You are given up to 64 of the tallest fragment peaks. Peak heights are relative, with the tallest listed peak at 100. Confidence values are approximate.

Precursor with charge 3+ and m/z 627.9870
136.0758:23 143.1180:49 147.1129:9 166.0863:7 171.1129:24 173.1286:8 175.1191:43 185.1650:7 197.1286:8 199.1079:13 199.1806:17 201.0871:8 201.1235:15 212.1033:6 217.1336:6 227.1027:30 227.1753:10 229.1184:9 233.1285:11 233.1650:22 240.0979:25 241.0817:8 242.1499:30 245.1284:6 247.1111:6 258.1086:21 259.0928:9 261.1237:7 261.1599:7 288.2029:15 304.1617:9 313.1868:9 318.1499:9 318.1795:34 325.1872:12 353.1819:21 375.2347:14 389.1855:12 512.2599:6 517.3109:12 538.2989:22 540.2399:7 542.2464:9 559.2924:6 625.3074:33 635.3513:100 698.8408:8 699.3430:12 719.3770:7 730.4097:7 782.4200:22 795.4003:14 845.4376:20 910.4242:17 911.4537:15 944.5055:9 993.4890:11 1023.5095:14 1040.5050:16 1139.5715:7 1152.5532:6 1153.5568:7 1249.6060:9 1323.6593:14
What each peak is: 175.1191 y1; 375.2347 y3; 538.2989 y4; 635.3513 y5; 318.1795 y5++; 782.4200 y6; 1040.5050 y8; 1139.5715 y9; 1323.6593 y11; 171.1129 b2; 242.1499 b3; 313.1868 b4; 559.2924 b6; 143.1180 a2; 173.1286 int. TV-CO; 201.1235 int. TV; 217.1336 int. FP-CO; 229.1184 int. VE; 233.1285 int. PY-CO; 241.0817 int. EE-H2O; 245.1284 int. FP; 247.1111 int. VM(+15.99); 259.0928 int. EE; 261.1237 int. PY; 318.1499 int. AVM(+15.99); 389.1855 int. AAVM(+15.99); 542.2464 int. PSVEE; 136.0758 immonium Y
Peptide call: GIAAVM(+15.99)PSVEEFPYTVR [high]
Theoretical neutral mass: 1880.9342 Da | Precursor error: +2.6 ppm | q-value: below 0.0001 | Organism: Aliivibrio salmonicida | Measured neutral mass: 1880.939 Da | Order taken from the database: G1-I2, V5-M6, P7-S8, T15-V16

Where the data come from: Species sampled: Aliivibrio salmonicida LFI1238. Conditions of this sample: strain: LFI1238; medium: minimal medium with 1% beta-chitin as sole carbon source; time: mid-exponential phase. Protease: trypsin. Fragment spectra were generated by HCD and measured on Q Exactive.